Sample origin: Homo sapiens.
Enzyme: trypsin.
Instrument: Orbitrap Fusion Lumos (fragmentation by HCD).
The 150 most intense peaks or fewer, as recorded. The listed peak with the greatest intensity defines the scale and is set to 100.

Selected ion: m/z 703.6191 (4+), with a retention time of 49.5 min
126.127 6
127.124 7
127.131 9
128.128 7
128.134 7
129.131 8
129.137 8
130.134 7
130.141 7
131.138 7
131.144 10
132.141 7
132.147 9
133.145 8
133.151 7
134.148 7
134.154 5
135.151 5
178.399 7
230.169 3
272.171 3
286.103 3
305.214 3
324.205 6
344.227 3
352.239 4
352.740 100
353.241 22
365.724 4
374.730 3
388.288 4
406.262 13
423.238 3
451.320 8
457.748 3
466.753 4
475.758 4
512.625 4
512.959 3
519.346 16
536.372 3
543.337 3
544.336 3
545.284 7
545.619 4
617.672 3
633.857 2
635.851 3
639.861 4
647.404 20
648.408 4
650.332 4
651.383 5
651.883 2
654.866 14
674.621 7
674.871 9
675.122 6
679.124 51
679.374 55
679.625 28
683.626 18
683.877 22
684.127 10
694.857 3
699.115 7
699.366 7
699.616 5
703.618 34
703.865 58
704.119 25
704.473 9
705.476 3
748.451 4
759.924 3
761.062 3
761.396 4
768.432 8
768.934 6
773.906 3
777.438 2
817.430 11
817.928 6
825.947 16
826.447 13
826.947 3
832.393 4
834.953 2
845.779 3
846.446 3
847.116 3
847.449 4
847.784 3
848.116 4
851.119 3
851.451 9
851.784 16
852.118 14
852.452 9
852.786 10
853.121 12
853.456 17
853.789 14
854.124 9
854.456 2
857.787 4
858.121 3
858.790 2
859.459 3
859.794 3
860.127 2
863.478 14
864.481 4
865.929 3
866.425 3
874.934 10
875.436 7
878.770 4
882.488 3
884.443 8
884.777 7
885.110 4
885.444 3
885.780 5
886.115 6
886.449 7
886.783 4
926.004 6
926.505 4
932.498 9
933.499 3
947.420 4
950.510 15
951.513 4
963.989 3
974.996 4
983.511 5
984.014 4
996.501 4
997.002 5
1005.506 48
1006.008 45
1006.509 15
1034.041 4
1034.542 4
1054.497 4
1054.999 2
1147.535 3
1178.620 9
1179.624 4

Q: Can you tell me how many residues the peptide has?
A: 18 residues long.

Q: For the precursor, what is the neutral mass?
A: The expression (m/z − 1.00728) × 4 evaluates to 2810.447 Da.

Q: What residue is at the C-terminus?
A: K, lysine.

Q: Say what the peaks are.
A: 451.320 = y(1)+ +K[TMTpro], 352.740 = y(3)++ +PR, 635.851 = y(7)++, 773.906 = y(9)++ +FE, 545.284 = y(10)+++ +S, 874.934 = y(11)++ +D, 974.996 = y(13)++ +SI, 650.332 = y(13)+++, 406.262 = b(1)+ +[TMTpro]-T, 519.346 = b(2)+ +L, 647.404 = b(3)+ +Q, 748.451 = b(4)+ +T, 863.478 = b(5)+ +D, 950.510 = b(6)+ +S, 1178.620 = b(8)+ +ID, 963.989 = b(14)++, 1054.497 = b(15)++ +T[Phospho], 344.227 = y(3)-NH3++, 651.383 = y(8)-H3PO4++, 768.432 = y(10)-H3PO4++, 825.947 = y(11)-H3PO4++, 865.929 = y(11)-H2O++, 882.488 = y(12)-H3PO4++, 926.004 = y(13)-H3PO4++, 983.511 = y(14)-H3PO4++, 1034.041 = y(15)-H3PO4++, 846.446 = b(5)-NH3+, 932.498 = b(6)-H2O+, 1005.506 = b(15)-H3PO4++, 679.124 = p-H3PO4++++, 699.115 = p-H2O++++, 699.366 = p-NH3++++, 703.618 = p++++, 305.214 = intact tag, 126.127 = reporter, 127.124 = reporter, 127.131 = reporter, 128.128 = reporter, 128.134 = reporter, 129.131 = reporter, 129.137 = reporter, 130.134 = reporter, 130.141 = reporter, 131.138 = reporter, 131.144 = reporter, 132.141 = reporter, 132.147 = reporter, 133.145 = reporter, 133.151 = reporter, 134.148 = reporter, 134.154 = reporter, 135.151 = reporter, 353.241 = y(3)++ isotope, 545.619 = y(10)+++ isotope, 648.408 = b(3)+ isotope, 651.883 = y(8)-H3PO4++ isotope, 679.374 = p-H3PO4++++ isotope, 679.625 = p-H3PO4++++ 2nd isotope, 699.616 = p-NH3++++ isotope, 703.865 = p++++ isotope, 704.119 = p++++ 2nd isotope, 768.934 = y(10)-H3PO4++ isotope, 826.447 = y(11)-H3PO4++ isotope, 826.947 = y(11)-H3PO4++ 2nd isotope, 864.481 = b(5)+ isotope, 866.425 = y(11)-H2O++ isotope, 875.436 = y(11)++ isotope, 926.505 = y(13)-H3PO4++ isotope, 933.499 = b(6)-H2O+ isotope, 951.513 = b(6)+ isotope, 984.014 = y(14)-H3PO4++ isotope, 1006.008 = b(15)-H3PO4++ isotope, 1006.509 = b(15)-H3PO4++ 2nd isotope, 1034.542 = y(15)-H3PO4++ isotope, 1054.999 = b(15)++ isotope, 1179.624 = b(8)+ isotope

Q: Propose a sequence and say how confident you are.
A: [TMTpro]-TLQTDSIDSFETQRT[Phospho]PRK[TMTpro]
Match probability: 95%
Alternatives: [TMTpro]-TLQTDSIDSFET[Phospho]QRTPRK[TMTpro] (5%)
The site of the modification is ambiguous.

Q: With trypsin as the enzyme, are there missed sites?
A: 2, C-terminal to R14 and R17.